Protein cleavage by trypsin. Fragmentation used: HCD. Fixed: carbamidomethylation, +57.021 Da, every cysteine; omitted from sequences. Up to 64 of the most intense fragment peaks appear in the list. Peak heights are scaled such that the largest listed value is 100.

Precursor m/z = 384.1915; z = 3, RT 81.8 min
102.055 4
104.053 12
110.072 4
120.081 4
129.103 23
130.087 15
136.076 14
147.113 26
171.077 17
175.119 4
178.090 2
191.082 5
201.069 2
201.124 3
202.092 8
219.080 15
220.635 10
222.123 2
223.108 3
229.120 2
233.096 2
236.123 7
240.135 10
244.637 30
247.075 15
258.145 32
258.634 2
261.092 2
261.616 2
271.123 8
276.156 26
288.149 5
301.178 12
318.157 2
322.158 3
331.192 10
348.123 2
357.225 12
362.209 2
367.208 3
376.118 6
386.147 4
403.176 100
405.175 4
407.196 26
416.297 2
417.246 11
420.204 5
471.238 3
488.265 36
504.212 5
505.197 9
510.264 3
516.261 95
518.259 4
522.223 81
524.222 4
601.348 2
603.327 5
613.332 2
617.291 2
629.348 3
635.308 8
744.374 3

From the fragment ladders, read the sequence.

Given a precursor m/z of 384.1915 and a charge of 3+, the neutral mass equals 1149.553 Da.

Series: y; read from: C-terminus; start: water plus a proton (19.018):
y1 147.113: +128.095 = K
y2 276.156: +129.043 = E
y3 407.196: +131.040 = M
y4 522.223: +115.027 = perhaps D
y5 635.308: +113.085 = L/I
MH+ minus the last y ion: 515.25 = an unresolved gap

Here is the b series, read from the N-terminus and starting from a proton (1.007):
b2 288.149: +287.142 = maybe M + R, or T + W; order not shown
b3 403.176: +115.027 = D
b4 516.261: +113.085 = L/I
b5 629.348: +113.087 = L/I
b6 744.374: +115.026 = perhaps D
Step from the last b ion to MH+ less water: 388.18 = an unresolved gap

Result: [287.142 Da]DLL[115.026 Da]MEK, incomplete where a mass is shown. L = Leu or Ile.

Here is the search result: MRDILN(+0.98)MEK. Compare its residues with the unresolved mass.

MR accounts for the 287.142 gap (calc. 287.142).
N(+0.98) accounts for the 115.026 gap (calc. 115.027).
The whole peptide comes to 1149.552 Da, against 1149.553 measured.

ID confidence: secure
Explained peaks: 403.176: b3, 516.261: b4, 522.223: y4, 488.265: a4, 258.145: y2-H2O, 407.196: y3, 147.113: y1, 276.156: y2, 129.103: y1-H2O, 247.075: internal N(+0.98)M, 219.080: internal N(+0.98)M-CO, 130.087: y1-NH3, 104.053: M immonium, 505.197: y4-NH3, 202.092: b3²⁺, 635.308: y5, 271.123: b2-NH3, 376.118: internal N(+0.98)ME, 504.212: y4-H2O, 288.149: b2, 102.055: E immonium, 386.147: b3-NH3, 744.374: b6, 201.124: internal DI-CO, 629.348: b5, 510.264: y8²⁺, 258.634: b4²⁺, 261.092: internal ME, 233.096: internal ME-CO, 261.616: y4²⁺, 229.120: internal DI, 318.157: y5²⁺, 617.291: y5-H2O, 601.348: a5